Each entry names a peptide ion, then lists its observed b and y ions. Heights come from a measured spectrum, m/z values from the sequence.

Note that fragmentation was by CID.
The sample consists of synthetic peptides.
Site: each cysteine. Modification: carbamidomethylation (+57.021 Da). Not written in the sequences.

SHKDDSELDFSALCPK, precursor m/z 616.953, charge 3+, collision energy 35
(225.098,6) = b2+
(234.614,1) = b4++
(244.166,11) = y2+
(259.144,1) = y4++
(292.127,1) = b5++
(294.662,2) = y5++
(335.643,1) = b6++
(338.178,2) = y6++
(353.193,3) = b3+
(400.164,16) = b7++
(404.196,31) = y3+
(411.713,8) = y7++
(456.707,24) = b8++
(468.220,4) = b4+
(469.226,5) = y8++
(514.220,89) = b9++
(517.280,51) = y4+
(525.768,6) = y9++
(583.247,8) = b5+
(587.754,44) = b10++
(588.317,100) = y5+
(590.289,14) = y10++
(631.270,23) = b11++
(666.789,37) = b12++
(670.279,3) = b6+
(675.349,76) = y6+
(691.319,2) = y12++
(723.331,52) = b13++
(799.322,12) = b7+
(803.346,33) = b14++
(812.880,8) = y14++
(822.418,41) = y7+
(881.409,1) = y15++
(912.406,9) = b8+
(937.445,29) = y8+
(1027.433,10) = b9+
(1050.529,5) = y9+
(1174.501,1) = b10+
(1266.604,1) = y11+
(1332.570,1) = b12+
(1445.654,1) = b13+

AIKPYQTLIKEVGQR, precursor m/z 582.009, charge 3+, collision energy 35
(175.119,1) = y1+
(180.603,1) = y3++
(185.128,1) = b2+
(230.137,1) = y4++
(287.173,1) = b5++
(303.178,1) = y2+
(313.223,1) = b3+
(351.203,1) = b6++
(358.706,2) = y6++
(360.199,2) = y3+
(401.727,1) = b7++
(410.276,1) = b4+
(415.248,1) = y7++
(458.269,1) = b8++
(459.267,4) = y4+
(471.790,1) = y8++
(522.314,2) = y9++
(573.340,9) = b5+
(586.343,1) = y10++
(588.310,5) = y5+
(643.379,1) = b11++
(667.875,3) = y11++
(692.914,1) = b12++
(701.398,1) = b6+
(716.401,100) = y12++
(716.405,100) = y6+
(721.424,1) = b13++
(780.449,20) = y13++
(785.454,1) = b14++
(802.446,1) = b7+
(829.489,4) = y7+
(915.530,2) = b8+
(942.573,1) = y8+
(1028.614,1) = b9+
(1043.621,1) = y9+
(1156.709,1) = b10+
(1171.679,1) = y10+
(1334.743,1) = y11+

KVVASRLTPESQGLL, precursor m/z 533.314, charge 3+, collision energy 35
(228.171,1) = b2+
(243.158,1) = b5++
(245.186,1) = y2+
(302.207,1) = y3+
(321.208,1) = b6++
(327.239,1) = b3+
(377.750,1) = b7++
(398.276,1) = b4+
(428.274,7) = b8++
(430.266,1) = y4+
(476.801,1) = b9++
(485.308,1) = b5+
(517.298,1) = y5+
(541.322,2) = b10++
(557.317,1) = y10++
(584.838,1) = b11++
(636.351,1) = y12++
(641.409,1) = b6+
(646.341,1) = y6+
(648.867,5) = b12++
(677.378,32) = b13++
(685.886,3) = y13++
(733.920,100) = b14++
(735.420,32) = y14++
(743.393,2) = y7+
(754.493,1) = b7+
(844.441,1) = y8+
(855.541,1) = b8+
(952.594,1) = b9+
(957.525,1) = y9+
(1081.636,1) = b10+
(1113.626,1) = y10+

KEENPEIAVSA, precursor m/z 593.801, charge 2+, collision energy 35
(177.087,10) = y2+
(258.145,2) = b2+
(276.155,5) = y3+
(347.193,7) = y4+
(364.167,1) = b6++
(387.187,2) = b3+
(420.709,2) = b7++
(456.227,25) = b8++
(460.277,3) = y5+
(501.230,11) = b4+
(505.761,100) = b9++
(549.277,99) = b10++
(598.283,1) = b5+
(686.372,11) = y7+
(727.326,4) = b6+
(800.415,1) = y8+
(840.410,23) = b7+
(911.447,24) = b8+
(929.457,1) = y9+
(1010.515,67) = b9+
(1058.500,1) = y10+
(1097.547,1) = b10+

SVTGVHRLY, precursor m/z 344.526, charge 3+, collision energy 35
(182.081,1) = y1+
(187.108,12) = b2+
(226.137,1) = y3++
(288.155,1) = b3+
(291.156,1) = b6++
(294.666,1) = y4++
(295.165,1) = y2+
(344.200,1) = y5++
(369.206,1) = b7++
(372.711,2) = y6++
(423.235,100) = y7++
(425.748,1) = b8++
(444.245,1) = b5+
(451.266,1) = y3+
(472.769,4) = y8++
(581.304,1) = b6+
(588.325,1) = y4+
(687.394,1) = y5+
(744.415,1) = y6+

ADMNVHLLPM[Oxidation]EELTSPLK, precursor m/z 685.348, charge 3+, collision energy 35
(260.197,1) = y2+
(273.168,1) = y5++
(318.112,1) = b3+
(357.250,3) = y3+
(391.187,1) = b7++
(394.232,1) = y7++
(444.282,10) = y4+
(447.729,4) = b8++
(496.255,3) = b9++
(531.223,2) = b5+
(532.271,1) = y9++
(545.329,11) = y5+
(569.773,6) = b10++
(580.797,100) = y10++
(634.294,3) = b11++
(637.339,4) = y11++
(658.413,14) = y6+
(668.282,6) = b6+
(698.815,4) = b12++
(755.357,9) = b13++
(762.411,5) = y13++
(781.366,3) = b7+
(787.456,5) = y7+
(805.881,14) = b14++
(811.945,1) = y14++
(849.397,4) = b15++
(868.966,5) = y15++
(894.450,66) = b8+
(897.924,2) = b16++
(916.499,8) = y8+
(954.466,4) = b17++
(992.000,2) = y17++
(1063.534,2) = y9+
(1138.538,1) = b10+
(1160.587,5) = y10+
(1267.581,1) = b11+
(1273.671,1) = y11+
(1396.624,1) = b12+
(1509.708,1) = b13+
(1610.755,1) = b14+

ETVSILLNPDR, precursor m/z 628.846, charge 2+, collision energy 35
(175.119,1) = y1+
(231.098,1) = b2+
(290.146,1) = y2+
(330.166,2) = b3+
(364.208,1) = y6++
(387.199,53) = y3+
(417.198,3) = b4+
(464.267,1) = y8++
(501.242,100) = y4+
(530.282,8) = b5+
(564.325,1) = y10++
(614.326,58) = y5+
(643.366,7) = b6+
(727.410,74) = y6+
(756.450,15) = b7+
(840.494,10) = y7+
(870.493,10) = b8+
(927.526,15) = y8+
(967.546,1) = b9+
(1026.594,4) = y9+
(1082.573,1) = b10+
(1127.642,1) = y10+